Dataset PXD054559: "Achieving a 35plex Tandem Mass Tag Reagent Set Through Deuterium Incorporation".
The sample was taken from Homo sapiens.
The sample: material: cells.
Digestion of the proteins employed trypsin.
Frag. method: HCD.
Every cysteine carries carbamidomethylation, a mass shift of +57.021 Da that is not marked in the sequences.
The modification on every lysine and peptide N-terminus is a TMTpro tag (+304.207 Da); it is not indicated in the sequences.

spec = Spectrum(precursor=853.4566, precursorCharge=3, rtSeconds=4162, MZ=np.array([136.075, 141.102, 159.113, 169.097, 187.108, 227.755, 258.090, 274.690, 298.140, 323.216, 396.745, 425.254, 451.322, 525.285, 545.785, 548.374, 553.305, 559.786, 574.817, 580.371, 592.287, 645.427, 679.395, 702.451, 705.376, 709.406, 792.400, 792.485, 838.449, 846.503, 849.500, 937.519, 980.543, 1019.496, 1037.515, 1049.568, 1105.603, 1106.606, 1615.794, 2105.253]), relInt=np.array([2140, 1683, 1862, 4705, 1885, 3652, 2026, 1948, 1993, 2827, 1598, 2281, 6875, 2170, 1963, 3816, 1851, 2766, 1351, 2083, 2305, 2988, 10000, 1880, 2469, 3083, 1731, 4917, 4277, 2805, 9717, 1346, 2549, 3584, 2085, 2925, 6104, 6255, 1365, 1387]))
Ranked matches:
  TSSVLGMSVESAPAVEEEK (prob. 99%)
Modified residues: only the fixed ones
Calculated monoisotopic mass: 2557.3442 Da
Bond coverage: 10 of 18
Protein match: TP53-binding protein 1 (TP53BP1, Q12888)
Location: 117-135
Species: Homo sapiens
Observed mass: 2557.348 Da
Annotation: 451.322 y1, 580.371 y2, 709.406 y3, 838.449 y4, 937.519 y5, 1105.603 y7, 553.305 y7++, 679.395 b4, 792.485 b5, 849.500 b6, 980.543 b7, 1049.568 b8-H2O, 141.102 int(AP-CO), 159.113 int(SV-CO), 169.097 int(AP), 187.108 int(SV), 1106.606 y7 13C